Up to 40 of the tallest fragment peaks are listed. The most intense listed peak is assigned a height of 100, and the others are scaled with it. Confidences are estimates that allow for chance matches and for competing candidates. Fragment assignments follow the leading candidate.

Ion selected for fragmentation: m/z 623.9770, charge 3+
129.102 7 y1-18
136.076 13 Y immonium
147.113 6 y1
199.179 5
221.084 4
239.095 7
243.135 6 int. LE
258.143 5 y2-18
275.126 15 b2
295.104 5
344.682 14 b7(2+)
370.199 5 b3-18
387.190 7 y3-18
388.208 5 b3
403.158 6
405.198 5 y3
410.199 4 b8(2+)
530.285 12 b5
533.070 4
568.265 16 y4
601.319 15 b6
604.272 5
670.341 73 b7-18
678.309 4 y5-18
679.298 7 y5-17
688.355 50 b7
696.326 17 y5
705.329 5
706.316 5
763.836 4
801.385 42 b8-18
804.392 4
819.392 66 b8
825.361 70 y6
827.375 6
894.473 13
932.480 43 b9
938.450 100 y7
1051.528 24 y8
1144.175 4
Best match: HHLAAASMILEQYEEK, probability 99%
Formula: C82H128N22O26S | Theoretical neutral mass: 1868.9091 Da | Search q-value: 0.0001 | Protein match: KIF-binding protein (LOC113497275, A0A7E5VW94) | Location: 250-265 | Protein's organism: Trichoplusia ni | Measured neutral mass: 1868.909 Da | Order not fixed by the main ion series: none

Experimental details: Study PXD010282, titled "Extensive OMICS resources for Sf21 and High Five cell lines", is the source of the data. Organisms in this study: Spodoptera frugiperda and Trichoplusia ni. Sample details: strain: High Five; material: cells; extract: tryptic peptides, high pH reversed-phase prefractionated; method: MaxQuant Andromeda peak list, HCD FTMS. Digestion was done with trypsin. Multiply charged fragments may be listed at their singly charged m/z, since the data were charge-deconvoluted.